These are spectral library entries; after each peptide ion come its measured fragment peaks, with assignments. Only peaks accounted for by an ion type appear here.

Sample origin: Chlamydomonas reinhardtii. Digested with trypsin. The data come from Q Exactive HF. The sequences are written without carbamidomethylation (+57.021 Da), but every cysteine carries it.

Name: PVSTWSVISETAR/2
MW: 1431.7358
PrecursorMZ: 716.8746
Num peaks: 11
169.134 54 a2
175.119 46 y1
197.128 35 b2
201.124 11 internal IS
284.160 26 b3
676.367 46 y6
775.423 118 y7
862.461 420 y8
1048.538 191 y9
1149.580 340 y10
1236.615 999 y11
How sure: near certain, 99%